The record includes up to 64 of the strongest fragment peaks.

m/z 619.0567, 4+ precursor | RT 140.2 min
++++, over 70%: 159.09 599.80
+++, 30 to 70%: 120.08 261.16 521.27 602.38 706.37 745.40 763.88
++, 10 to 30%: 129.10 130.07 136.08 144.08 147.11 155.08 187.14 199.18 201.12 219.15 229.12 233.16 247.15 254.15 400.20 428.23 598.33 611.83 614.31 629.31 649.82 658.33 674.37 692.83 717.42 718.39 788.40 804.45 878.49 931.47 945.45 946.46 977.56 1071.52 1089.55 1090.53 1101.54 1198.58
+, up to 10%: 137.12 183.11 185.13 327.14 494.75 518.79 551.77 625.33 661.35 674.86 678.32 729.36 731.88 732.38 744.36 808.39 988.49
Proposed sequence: GVRN(+0.98)GIFWGTWPGVSEAHPGGYK
Est. probability: 99%
Other possibilities: none close
Elemental formula: C115H161N31O31 | Calculated monoisotopic mass: 2472.1975 Da | Precursor mass error: +0.1 ppm | Share of listed intensity explained: 55% | Cleavages seen: 14 of 22 | Source protein: Fibroleukin (FGL2, Q14314) | Protein positions: 400-422 | Organism: Homo sapiens | Observed mass: 2472.198 Da | Order not fixed by the main ion series: G1-N4, G5-I6, G13-V14, P19-Y22
Identified fragments: imm F (120.08) | a_2 (129.10) | imm Y (136.08) | y_1 (147.11) | int PG (155.08) | imm W (159.09) | int IF-CO (233.16) | int PGV (254.15) | int IF (261.16) | y_12 3+ (400.20) | b_4 (428.23) | b_9 2+ (494.75) | y_5 (521.27) | b_6 (598.33) | y_12 2+ (599.80) | b_11-H2O 2+ (629.31) | y_6 (658.33) | b_12-NH3 2+ (678.32) | y_13 2+ (692.83) | y_7 (729.36) | b_7 (745.40) | b_15 2+ (808.39) | b_8 (931.47) | y_9 (945.45) | b_9 (988.49) | b_10-H2O (1071.52) | b_10 (1089.55) | y_11 (1101.54) | y_12 (1198.58)

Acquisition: The biological material was derived from Homo sapiens. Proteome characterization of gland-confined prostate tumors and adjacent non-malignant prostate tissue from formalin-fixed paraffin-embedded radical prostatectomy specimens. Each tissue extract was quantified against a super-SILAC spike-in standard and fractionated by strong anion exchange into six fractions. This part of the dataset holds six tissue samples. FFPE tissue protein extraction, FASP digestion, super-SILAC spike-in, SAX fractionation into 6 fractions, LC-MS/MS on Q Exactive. The digestion used trypsin. Ion dissociation was performed by HCD.